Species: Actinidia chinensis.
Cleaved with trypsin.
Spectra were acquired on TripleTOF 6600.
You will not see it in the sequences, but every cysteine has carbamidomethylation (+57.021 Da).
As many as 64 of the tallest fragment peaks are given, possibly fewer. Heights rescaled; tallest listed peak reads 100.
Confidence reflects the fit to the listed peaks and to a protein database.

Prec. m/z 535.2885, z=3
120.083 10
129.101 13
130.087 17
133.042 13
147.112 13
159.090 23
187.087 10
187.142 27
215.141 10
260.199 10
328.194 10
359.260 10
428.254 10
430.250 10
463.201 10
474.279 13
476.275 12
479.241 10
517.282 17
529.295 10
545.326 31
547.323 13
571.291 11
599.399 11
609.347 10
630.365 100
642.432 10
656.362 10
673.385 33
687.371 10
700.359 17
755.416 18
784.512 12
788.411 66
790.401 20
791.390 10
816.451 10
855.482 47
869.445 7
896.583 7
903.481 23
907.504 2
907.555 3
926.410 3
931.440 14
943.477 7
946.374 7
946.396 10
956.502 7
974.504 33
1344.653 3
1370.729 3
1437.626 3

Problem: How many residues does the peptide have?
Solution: A total of 14 residues.

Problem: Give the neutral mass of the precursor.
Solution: Multiplying (m/z − 1.00728) by 3 gives a neutral mass of 1602.844 Da.

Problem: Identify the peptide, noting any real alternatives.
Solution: KGIMSIWDQADVIK
Probability correct: 99%

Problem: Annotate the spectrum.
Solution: 147.112 (y1), 260.199 (y2), 359.260 (y3), 545.326 (y5), 673.385 (y6), 788.411 (y7), 974.504 (y8), 430.250 (b4), 517.282 (b5), 630.365 (b6), 816.451 (b7), 1344.653 (b12), 129.101 (y1-H2O), 130.087 (y1-NH3), 656.362 (y6-NH3), 328.194 (y6-H2O++), 956.502 (y8-H2O), 479.241 (y8-NH3++), 529.295 (precursor-H2O+++), 159.090 (imm(W))